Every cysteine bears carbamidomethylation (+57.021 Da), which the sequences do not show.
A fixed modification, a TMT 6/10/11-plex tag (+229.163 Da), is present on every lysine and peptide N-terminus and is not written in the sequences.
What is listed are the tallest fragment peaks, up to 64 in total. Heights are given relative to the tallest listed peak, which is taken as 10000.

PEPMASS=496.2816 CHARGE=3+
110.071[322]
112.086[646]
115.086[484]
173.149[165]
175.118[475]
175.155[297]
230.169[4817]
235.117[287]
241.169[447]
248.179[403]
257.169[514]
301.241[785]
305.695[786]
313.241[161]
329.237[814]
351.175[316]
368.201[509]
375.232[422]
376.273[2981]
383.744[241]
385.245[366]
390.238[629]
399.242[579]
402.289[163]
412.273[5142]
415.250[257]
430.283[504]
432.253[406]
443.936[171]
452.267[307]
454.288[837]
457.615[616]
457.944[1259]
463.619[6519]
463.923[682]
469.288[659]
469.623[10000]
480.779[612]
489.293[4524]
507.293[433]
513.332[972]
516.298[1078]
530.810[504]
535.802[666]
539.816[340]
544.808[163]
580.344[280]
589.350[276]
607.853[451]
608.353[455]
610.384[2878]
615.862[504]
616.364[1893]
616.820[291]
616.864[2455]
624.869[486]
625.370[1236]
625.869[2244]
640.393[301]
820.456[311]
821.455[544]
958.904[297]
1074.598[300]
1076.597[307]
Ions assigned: 110.071 = immonium H | 112.086 = immonium R-NH3 | 230.169 = tag ion | 235.117 = PH internal | 257.169 = y2^2 | 301.241 = a1 | 305.695 = y3^2 | 329.237 = b1 | 368.201 = PNR internal | 375.232 = y4-NH3^2 | 376.273 = y1 | 383.744 = y4^2 | 390.238 = b5-H3PO4^2 | 412.273 = b2-H3PO4 | 432.253 = y5-NH3^2 | 463.619 = parent-H3PO4^3 | 480.779 = y6-NH3^2 | 489.293 = y6^2 | 507.293 = b7-H3PO4^2 | 513.332 = y2 | 530.810 = y7-H3PO4^2 | 610.384 = y3
Best hit: VT(ph)PNRPHK 0.99
Mods: phosphorylation on T2; Elemental formula: C57[13C]8H110N17[15N]2O18P; Bond coverage: 6 of 7; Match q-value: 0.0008; Organism: Chlamydomonas reinhardtii

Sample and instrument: The sample was taken from Chlamydomonas reinhardtii. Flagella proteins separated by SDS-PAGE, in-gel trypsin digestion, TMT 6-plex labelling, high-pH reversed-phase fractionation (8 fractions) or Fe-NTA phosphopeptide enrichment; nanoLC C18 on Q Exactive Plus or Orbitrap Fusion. Sample details: method: TMT 6-plex, Q Exactive Plus. Digested with trypsin. Fragmentation by HCD.